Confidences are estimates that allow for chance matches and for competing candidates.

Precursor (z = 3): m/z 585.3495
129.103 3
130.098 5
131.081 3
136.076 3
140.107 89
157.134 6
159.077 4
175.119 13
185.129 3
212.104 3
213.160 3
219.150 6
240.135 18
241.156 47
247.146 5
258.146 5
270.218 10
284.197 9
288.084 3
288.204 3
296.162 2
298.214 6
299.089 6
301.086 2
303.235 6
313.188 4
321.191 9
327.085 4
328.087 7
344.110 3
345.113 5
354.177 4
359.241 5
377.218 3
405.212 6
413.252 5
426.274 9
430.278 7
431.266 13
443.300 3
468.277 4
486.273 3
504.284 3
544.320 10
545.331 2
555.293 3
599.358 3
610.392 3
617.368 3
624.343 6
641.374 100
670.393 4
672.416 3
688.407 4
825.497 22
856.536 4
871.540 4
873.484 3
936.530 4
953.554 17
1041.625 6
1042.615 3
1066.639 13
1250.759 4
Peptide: ASVFVK[Propionyl]LQK[Propionyl]PNAAIR (90%)
Modified residues: propionylation on K6 and propionylation on K9
Calculated mass: 1753.0250 Da
Explained intensity: 61%
Backbone bonds with an ion: 13 of 14
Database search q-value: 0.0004
Observed mass: 1753.027 Da
Residues the ladder does not order: A1-S2
Peaks accounted for:
641.374	y6
825.497	y7
240.135	b3-H2O
953.554	y8
1066.639	y9
175.119	y1
431.266	FVK[Propionyl] internal
544.320	y5
270.218	K[Propionyl]L-CO internal
284.197	VK[Propionyl] internal
426.274	K[Propionyl]LQ internal
321.191	y6 2+
430.278	y4
219.150	VF-CO internal
405.212	b4
157.134	AI-CO internal
624.343	y6-NH3
298.214	K[Propionyl]L internal
413.252	y7 2+
359.241	y3
247.146	VF internal
258.146	b3
159.077	b2
313.188	QK[Propionyl] internal
1250.759	y10
354.177	PNAA internal
936.530	y8-NH3
688.407	b6
670.393	b6-H2O
288.204	y2
610.392	K[Propionyl]LQK[Propionyl] internal
185.129	AI internal
212.104	PN internal
617.368	y10-NH3 2+
486.273	b5-H2O
377.218	a4
131.081	a2
504.284	b5

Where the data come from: The origin of the sample is Homo sapiens. Conditions of this sample: strain: U2OS; material: cells (histone gel bands from total extract). For digestion, trypsin was used. The spectra come from Q Exactive HF, and fragmentation was by HCD.